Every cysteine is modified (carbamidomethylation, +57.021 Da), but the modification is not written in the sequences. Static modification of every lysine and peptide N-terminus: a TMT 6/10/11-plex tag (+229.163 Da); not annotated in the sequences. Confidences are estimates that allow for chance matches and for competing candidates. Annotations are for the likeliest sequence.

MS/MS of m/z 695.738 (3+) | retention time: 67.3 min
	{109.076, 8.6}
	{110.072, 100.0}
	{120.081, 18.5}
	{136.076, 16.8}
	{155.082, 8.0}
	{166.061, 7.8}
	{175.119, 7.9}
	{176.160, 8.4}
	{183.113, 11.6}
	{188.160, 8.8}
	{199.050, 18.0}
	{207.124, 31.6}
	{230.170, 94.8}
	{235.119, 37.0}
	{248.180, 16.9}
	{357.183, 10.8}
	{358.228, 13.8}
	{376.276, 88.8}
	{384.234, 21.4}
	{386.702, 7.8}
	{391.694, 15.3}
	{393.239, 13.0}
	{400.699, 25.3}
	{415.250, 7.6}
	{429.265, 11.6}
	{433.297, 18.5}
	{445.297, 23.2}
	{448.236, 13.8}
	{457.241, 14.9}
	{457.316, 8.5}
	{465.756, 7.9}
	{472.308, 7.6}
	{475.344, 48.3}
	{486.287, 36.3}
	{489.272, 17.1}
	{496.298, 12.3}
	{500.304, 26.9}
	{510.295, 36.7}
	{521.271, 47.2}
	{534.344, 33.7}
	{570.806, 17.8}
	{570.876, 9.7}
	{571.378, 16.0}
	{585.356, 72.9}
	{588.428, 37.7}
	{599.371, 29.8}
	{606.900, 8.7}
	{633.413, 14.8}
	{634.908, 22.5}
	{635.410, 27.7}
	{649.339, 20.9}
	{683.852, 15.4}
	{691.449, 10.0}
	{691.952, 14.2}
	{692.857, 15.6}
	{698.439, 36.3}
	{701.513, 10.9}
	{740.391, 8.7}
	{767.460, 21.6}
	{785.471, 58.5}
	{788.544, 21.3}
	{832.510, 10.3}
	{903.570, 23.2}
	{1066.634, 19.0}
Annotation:
110.072 → H immonium
230.170 → cleaved tag
357.183 → b4^2+
358.228 → b1
376.276 → y1
391.694 → b5-18^2+
400.699 → b5^2+
429.265 → b2
433.297 → y2
448.236 → b6-18^2+
457.241 → b6^2+
521.271 → b7^2+
534.344 → y3
570.806 → b8^2+
633.413 → y4
832.510 → y6
Matches:
  QAM(ox)HSLQVLAQVTGK (very likely, 90%)
Modified residues: oxidation on M3
Formula: C85[13C]8H159N23[15N]2O26S
Source protein: Transformation/transcription domain-associated protein (Trrap, A0A1D5RLL4)
Residues: 1260-1274

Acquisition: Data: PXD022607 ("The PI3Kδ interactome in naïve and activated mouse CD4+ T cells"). The sample was taken from Mus musculus. Experimental condition: material: CD4+ T cell blasts; extract: streptavidin affinity purification; mixed: p110δ-AviTag vs control pull-down, unstimulated vs TCR-stimulated. Digestion protease: trypsin. Acquisition: HCD on Q Exactive Plus.